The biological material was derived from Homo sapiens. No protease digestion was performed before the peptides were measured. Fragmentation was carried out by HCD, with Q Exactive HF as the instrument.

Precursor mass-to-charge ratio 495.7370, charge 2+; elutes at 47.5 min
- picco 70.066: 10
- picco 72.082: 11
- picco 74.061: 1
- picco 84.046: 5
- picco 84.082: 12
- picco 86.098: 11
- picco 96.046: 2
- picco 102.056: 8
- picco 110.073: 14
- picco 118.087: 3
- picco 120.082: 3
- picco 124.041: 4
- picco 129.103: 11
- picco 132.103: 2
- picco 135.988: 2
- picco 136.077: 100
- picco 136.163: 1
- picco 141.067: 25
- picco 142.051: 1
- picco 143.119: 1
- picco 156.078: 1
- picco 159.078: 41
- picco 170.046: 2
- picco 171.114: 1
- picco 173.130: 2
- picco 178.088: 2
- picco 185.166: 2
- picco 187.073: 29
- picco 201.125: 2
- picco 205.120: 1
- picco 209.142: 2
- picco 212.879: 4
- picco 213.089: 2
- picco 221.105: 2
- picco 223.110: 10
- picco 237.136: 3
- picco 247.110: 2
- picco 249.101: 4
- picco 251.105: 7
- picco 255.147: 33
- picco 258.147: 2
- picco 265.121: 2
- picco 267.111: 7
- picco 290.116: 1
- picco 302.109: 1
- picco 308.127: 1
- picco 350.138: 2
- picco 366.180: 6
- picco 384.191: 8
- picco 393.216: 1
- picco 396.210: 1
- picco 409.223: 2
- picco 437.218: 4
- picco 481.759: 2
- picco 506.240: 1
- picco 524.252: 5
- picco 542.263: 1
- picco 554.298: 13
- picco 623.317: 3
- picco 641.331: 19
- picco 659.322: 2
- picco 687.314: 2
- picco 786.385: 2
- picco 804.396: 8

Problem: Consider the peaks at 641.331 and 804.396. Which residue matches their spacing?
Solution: Gap: 163.065 | Match: tyrosine (Y) | Residue mass: 163.063

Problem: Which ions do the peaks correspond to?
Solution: y1 at 118.09, y2 at 255.15, y3 at 384.19, y5 at 554.30, y6 at 641.33, y7 at 804.40, b2 at 187.07, b3 at 350.14, y2-H2O at 237.14, y3-H2O at 366.18, y6-H2O at 623.32, y7-H2O at 786.39, a2 at 159.08, int(GI-CO) at 143.12, int(GI) at 171.11, int(YS-CO) at 223.11, int(EH-H2O) at 249.10, int(YS) at 251.11, int(SGI) at 258.15, int(EH) at 267.11, int(YSG-H2O) at 290.12, int(YSG) at 308.13, int(GIEH) at 437.22, V immonium at 72.08, E-H2O immonium at 84.05, L/I immonium at 86.10, E immonium at 102.06, H immonium at 110.07, Y immonium at 136.08

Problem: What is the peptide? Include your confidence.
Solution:
  GEYSGIEHV 99%

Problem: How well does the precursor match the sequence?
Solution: The theoretical m/z is 495.7300, which gives an error of +14.1 ppm.

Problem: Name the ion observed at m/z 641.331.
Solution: The ion y6 gives the peak at m/z 641.331; it corresponds to the last 6 residues (SGIEHV), charge 1+.

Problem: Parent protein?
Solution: Isocitrate dehydrogenase [NAD] subunit alpha, mitochondrial (IDH3A, P50213), residues 151 to 159.

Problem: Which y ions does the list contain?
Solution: y1, y2, y3, y5, y6 and y7.